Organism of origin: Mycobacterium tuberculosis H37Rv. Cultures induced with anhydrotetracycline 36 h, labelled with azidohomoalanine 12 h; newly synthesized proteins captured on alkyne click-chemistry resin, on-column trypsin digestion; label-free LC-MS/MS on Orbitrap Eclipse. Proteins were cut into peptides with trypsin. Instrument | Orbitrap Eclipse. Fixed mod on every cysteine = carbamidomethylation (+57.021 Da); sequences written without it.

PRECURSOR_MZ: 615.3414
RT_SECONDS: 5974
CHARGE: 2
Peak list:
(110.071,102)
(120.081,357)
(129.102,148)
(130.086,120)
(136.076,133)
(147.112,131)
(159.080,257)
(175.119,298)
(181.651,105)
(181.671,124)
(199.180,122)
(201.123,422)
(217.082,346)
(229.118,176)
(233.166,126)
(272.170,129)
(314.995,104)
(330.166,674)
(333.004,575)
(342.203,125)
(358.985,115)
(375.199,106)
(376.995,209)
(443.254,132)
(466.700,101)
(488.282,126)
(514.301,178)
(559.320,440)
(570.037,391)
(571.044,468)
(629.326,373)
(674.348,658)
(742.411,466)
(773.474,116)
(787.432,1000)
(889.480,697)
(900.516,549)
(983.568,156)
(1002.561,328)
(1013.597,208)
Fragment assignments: 787.432 (y7); 330.166 (b3); 674.348 (y6); 900.516 (y8); 559.320 (y5); 217.082 (b2); 175.119 (y1); 1013.597 (y9); 443.254 (b4); 488.282 (y4); 375.199 (y3)
Suggested sequence: TDLLLDALAER
Posterior probability: 99%
Mods: none
Elemental formula: C53H92N14O19
Theoretical neutral mass: 1228.6663 Da
Precursor mass error: +1.6 ppm
Explained intensity: 40%
Bond coverage: 8 of 10
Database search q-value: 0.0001
Residues whose order the peaks leave open: T1-D2, A9-E10
Probably mixed in: EVIFLDELPR, 2+, precursor 615.84. Ions: 229.118 (b2); 272.170 (y2); 342.203 (b3); 514.301 (y4); 629.326 (y5); 742.411 (y6); 889.480 (y7); 1002.561 (y8)